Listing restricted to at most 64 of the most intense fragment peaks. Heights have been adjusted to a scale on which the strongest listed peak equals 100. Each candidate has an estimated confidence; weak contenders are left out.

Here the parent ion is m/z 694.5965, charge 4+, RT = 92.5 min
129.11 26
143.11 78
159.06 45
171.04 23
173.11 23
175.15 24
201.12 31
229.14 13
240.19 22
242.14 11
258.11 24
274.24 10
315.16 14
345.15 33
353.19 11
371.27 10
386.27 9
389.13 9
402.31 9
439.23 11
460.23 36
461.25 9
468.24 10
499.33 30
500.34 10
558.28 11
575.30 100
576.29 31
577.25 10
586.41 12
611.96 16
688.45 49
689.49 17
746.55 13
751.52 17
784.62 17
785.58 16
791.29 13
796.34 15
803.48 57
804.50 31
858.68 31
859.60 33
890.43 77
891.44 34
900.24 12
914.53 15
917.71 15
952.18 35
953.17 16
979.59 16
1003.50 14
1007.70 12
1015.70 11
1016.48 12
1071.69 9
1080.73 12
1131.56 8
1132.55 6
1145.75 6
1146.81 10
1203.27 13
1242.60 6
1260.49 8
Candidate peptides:
1. GISLNMEQWSQLKEQISDIDDAVR (confidence 99%)
Calculated mass: 2774.3545 Da
Mass error: +0.9 ppm
Bond coverage: 19 of 23
Protein: Activated RNA polymerase II transcriptional coactivator p15 (Sub1, P11031)
Position in protein: 102-125
Taxon: Mus musculus
Interpreted peaks: 175.15 is y1; 274.24 is y2; 345.15 is y3; 173.11 is y3++; 460.23 is y4; 575.30 is y5; 688.45 is y6; 803.48 is y7; 402.31 is y7++; 890.43 is y8; 1003.50 is y9; 1131.56 is y10; 1260.49 is y11; 751.52 is y13++; 858.68 is y15++; 952.18 is y16++; 1016.48 is y17++; 1080.73 is y18++; 1203.27 is y20++; 171.04 is b2; 258.11 is b3; 371.27 is b4; 558.28 is y5-NH3; 1071.69 is y18-H2O++; 240.19 is b3-H2O; 353.19 is b4-H2O; 468.24 is b5-NH3; 143.11 is a2; 159.06 is immonium W; 461.25 is y4 isotope; 576.29 is y5 isotope; 689.49 is y6 isotope; 804.50 is y7 isotope; 891.44 is y8 isotope; 1132.55 is y10 isotope

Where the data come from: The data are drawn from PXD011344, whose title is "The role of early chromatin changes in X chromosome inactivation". The sample material stems from Mus musculus. Experimental condition: strain: TX1072 female embryonic stem cell line or derived clone; material: embryonic stem cell nuclear extract; extract: anti-FLAG immunoprecipitation, on-bead digest. Proteins were digested with trypsin. The spectra come from Orbitrap Fusion, and fragmentation was by HCD. Fragment tolerance: 0.5 m/z.